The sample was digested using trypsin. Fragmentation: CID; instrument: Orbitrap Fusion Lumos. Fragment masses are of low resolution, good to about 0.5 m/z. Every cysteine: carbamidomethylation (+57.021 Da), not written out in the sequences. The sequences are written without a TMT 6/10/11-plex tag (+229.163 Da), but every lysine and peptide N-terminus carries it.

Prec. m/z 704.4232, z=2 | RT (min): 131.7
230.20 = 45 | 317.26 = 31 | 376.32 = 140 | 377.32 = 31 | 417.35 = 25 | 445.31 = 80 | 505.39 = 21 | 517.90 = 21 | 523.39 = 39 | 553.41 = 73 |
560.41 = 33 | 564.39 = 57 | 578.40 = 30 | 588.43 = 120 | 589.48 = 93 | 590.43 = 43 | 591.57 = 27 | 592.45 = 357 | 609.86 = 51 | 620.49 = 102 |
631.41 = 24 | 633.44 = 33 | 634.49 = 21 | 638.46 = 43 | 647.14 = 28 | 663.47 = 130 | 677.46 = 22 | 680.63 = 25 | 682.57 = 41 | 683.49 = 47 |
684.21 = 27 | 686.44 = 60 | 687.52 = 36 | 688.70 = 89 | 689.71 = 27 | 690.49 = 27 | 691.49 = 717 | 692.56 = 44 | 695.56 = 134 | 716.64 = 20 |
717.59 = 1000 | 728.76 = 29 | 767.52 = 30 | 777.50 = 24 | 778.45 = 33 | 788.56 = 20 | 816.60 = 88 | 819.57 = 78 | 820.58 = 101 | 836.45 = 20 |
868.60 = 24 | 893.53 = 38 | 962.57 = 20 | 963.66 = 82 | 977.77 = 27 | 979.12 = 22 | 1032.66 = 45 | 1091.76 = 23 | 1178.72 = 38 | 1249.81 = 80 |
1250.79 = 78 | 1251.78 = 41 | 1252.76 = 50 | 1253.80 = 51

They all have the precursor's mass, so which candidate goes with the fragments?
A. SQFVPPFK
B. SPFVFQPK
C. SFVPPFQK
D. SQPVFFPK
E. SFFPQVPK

The answer is A.

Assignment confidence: very strong, 99%
Annotated peaks:
b1	317.26
y1	376.32
y1 13C	377.32
a2	417.35
b2	445.31
y2-H2O	505.39
y2	523.39
a3	564.39
b3	592.45
y3	620.49
a4	663.47
b4	691.49
b4 13C	692.56
precursor-H2O²⁺	695.56
y4	717.59
b5	788.56
y5	816.60
b6-NH3	868.60
y6	963.66
b7	1032.66
y7	1091.76